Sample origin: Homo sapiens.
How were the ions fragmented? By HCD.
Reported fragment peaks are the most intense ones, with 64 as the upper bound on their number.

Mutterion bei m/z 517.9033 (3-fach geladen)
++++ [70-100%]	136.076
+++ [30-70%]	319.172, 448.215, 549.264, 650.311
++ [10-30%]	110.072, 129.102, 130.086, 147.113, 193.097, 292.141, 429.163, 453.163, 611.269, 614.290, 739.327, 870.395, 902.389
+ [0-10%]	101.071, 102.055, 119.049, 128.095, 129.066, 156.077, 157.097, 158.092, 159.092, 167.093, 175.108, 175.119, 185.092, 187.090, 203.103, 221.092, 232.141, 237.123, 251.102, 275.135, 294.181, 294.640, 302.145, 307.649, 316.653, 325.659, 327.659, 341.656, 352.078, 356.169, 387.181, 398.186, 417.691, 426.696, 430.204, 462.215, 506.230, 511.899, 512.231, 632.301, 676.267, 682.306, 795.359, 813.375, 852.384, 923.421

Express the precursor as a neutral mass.
Mass (neutral) 1550.688 Da, computed as (m/z − 1.00728) × 3.

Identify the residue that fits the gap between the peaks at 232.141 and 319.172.
A residue mass of 87.032, that of serine (S), matches the observed gap of 87.031.

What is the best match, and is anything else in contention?
1. [Carbamyl]-FFC[Carbamidomethyl]LAGYTTESGR 0.99

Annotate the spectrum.
* 175.119 = y1
* 232.141 = y2
* 319.172 = y3
* 448.215 = y4
* 549.264 = y5
* 275.135 = y5^2+
* 650.311 = y6
* 325.659 = y6^2+
* 813.375 = y7
* 870.395 = y8
* 611.269 = b4
* 682.306 = b5
* 739.327 = b6
* 902.389 = b7
* 158.092 = y1-NH3
* 302.145 = y3-NH3
* 430.204 = y4-H2O
* 632.301 = y6-H2O
* 316.653 = y6-H2O^2+
* 795.359 = y7-H2O
* 398.186 = y7-H2O^2+
* 852.384 = y8-H2O
* 426.696 = y8-H2O^2+
* 923.421 = y9-H2O
* 462.215 = y9-H2O^2+
* 511.899 = precursor-H2O^3+
* 512.231 = precursor-NH3^3+
* 101.071 = int AG-CO
* 129.066 = int AG
* 175.108 = int TT-CO
* 185.092 = int TT-H2O
* 193.097 = int GY-CO
* 203.103 = int TT
* 221.092 = int GY
* 102.055 = Imm-E
* 136.076 = Imm-Y

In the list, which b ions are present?
b4, b5, b6 and b7.

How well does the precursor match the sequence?
The calculated m/z comes out at 517.9014, for an error of +3.7 ppm.